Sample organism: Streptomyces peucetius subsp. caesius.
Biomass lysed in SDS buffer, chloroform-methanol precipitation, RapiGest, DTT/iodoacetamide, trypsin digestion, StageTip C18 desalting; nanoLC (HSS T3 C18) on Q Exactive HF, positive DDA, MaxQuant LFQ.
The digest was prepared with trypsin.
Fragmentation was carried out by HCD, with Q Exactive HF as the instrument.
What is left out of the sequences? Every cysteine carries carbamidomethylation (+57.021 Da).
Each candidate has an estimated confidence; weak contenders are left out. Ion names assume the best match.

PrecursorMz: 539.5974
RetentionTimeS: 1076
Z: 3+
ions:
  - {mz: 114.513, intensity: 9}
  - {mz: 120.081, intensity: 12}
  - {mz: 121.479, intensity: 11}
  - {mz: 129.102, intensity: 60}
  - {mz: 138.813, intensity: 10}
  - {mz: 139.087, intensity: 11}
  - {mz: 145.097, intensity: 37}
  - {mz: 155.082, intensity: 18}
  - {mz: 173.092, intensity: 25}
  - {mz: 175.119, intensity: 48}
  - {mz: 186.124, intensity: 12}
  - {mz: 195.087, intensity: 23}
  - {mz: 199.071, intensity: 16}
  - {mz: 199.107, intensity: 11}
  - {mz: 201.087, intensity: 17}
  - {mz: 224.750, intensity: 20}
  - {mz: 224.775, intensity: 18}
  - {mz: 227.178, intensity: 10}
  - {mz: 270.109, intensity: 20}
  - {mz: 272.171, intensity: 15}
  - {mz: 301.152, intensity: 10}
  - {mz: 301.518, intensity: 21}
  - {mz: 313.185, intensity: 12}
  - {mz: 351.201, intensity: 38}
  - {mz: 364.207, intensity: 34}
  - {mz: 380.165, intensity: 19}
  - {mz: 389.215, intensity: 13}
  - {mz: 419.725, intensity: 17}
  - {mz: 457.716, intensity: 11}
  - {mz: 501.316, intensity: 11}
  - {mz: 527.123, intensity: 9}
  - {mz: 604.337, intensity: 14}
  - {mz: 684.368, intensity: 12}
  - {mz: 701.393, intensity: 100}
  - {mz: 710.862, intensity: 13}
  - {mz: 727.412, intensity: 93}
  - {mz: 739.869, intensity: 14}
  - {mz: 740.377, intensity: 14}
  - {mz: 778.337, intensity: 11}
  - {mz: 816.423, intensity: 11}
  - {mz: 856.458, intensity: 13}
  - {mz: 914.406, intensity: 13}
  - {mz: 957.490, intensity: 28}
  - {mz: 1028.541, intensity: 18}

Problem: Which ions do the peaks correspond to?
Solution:
175.119 y1
272.171 y2
501.316 y4
727.412 y6
364.207 y6++
856.458 y7
957.490 y8
1028.541 y9
173.092 b2
419.725 y7-H2O++
155.082 b2-H2O
270.109 b3-H2O
145.097 a2

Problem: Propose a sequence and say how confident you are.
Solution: {"ATDTAEATEPETKPR": "very high"}

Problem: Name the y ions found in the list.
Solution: y1, y2, y4, y6, y7, y8 and y9.

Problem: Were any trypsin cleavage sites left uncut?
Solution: There are none.